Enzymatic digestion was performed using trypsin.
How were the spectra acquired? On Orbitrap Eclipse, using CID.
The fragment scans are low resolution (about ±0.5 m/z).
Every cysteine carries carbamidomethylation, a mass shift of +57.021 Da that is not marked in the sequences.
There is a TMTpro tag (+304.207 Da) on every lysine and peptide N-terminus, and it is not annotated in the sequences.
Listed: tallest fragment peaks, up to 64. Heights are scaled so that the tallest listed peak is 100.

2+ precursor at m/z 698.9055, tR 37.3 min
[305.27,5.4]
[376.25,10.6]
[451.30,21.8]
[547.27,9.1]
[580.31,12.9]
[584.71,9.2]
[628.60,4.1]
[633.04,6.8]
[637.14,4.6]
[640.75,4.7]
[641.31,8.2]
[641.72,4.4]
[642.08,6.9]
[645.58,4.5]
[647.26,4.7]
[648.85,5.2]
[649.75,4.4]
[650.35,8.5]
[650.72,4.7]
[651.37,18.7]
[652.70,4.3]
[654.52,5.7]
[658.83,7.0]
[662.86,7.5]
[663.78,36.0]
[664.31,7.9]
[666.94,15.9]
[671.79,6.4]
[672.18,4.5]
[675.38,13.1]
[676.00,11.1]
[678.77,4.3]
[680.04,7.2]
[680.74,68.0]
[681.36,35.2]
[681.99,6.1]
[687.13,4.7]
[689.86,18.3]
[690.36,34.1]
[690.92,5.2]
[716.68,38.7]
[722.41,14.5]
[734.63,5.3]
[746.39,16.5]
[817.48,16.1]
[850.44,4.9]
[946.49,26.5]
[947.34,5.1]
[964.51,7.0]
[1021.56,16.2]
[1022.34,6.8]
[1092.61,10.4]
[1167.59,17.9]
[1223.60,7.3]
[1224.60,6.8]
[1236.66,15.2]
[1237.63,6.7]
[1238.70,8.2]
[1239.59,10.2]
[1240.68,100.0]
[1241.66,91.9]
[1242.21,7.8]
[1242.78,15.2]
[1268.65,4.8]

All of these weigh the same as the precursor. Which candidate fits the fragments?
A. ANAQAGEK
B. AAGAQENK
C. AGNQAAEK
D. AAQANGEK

C. For the b and y ions, the match counts are 8 for A, 4 for B, 13 for C and 7 for D.

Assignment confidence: almost certain, 99%
Identified fragments: prec-H2O²⁺ 690.36, b7 946.49, y1 451.30, y3 651.37, b5 746.39, y7 1021.56, b6 817.48, y4 722.41, b4 675.38, y2 580.31, b1 376.25, b3 547.27, y6 964.51, b7 13C 947.34, y5 850.44